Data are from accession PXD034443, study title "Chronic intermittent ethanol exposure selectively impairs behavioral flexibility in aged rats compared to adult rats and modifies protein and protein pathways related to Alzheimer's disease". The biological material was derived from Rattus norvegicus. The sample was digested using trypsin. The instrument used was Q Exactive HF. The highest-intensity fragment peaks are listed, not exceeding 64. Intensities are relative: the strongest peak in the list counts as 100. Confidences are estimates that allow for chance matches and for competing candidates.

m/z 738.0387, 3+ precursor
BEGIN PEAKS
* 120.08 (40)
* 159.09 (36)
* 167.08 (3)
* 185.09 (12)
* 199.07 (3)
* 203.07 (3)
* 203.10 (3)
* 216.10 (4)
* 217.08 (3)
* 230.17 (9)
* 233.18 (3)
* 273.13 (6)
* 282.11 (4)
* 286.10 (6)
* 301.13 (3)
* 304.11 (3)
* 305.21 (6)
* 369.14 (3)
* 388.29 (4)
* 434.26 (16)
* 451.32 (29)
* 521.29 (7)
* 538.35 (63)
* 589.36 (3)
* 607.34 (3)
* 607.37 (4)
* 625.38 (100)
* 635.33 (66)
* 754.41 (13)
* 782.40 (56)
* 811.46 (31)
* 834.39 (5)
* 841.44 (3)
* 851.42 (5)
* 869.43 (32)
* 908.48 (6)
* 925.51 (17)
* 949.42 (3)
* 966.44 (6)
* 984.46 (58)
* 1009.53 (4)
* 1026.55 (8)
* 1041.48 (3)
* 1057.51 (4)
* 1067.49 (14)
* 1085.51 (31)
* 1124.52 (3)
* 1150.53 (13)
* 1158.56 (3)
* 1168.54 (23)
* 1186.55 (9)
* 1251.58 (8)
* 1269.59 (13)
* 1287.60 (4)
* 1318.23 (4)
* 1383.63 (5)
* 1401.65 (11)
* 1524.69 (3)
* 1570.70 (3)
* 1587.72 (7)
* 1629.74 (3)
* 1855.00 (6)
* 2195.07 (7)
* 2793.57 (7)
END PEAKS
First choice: [TMTpro]-ESNFSDTTTNWSSK[TMTpro]
Certainty: near certain
Modifications: a TMTpro tag on the N-terminus and a TMTpro tag on K14
Chemical formula: C83[13C]14H148N20[15N]4O34
Monoisotopic mass: 2211.0941 Da
Precursor mass error: +0.1 ppm
Bond coverage: 13 of 13
From protein: LMBR1 domain containing 2 (Lmbrd2, D3ZUP8)
Protein positions: 622-635
Labelled peaks: {"immonium F": 120.08, "immonium W": 159.09, "internal TT-H2O": 185.09, "internal DT-H2O": 199.07, "internal SD": 203.07, "internal TT": 203.10, "internal TN": 216.10, "internal DT": 217.08, "internal NW-CO": 273.13, "internal SDT-H2O": 286.10, "internal NW": 301.13, "internal SDT": 304.11, "whole tag": 305.21, "b1": 434.26, "y1": 451.32, "b2": 521.29, "y2": 538.35, "a3": 607.34, "y3-H2O": 607.37, "y3": 625.38, "b3": 635.33, "a4": 754.41, "b4": 782.40, "y4": 811.46, "a5": 841.44, "b5-H2O": 851.42, "b5": 869.43, "y5-NH3": 908.48, "y5": 925.51, "b6-H2O": 966.44, "b6": 984.46, "y6-NH3": 1009.53, "y6": 1026.55, "a7": 1057.51, "b7-H2O": 1067.49, "b7": 1085.51, "a8": 1158.56, "b8-H2O": 1168.54, "b8": 1186.55, "b9-H2O": 1269.59, "b9": 1287.60, "b10-H2O": 1383.63, "b10": 1401.65, "b11-NH3": 1570.70, "b11": 1587.72}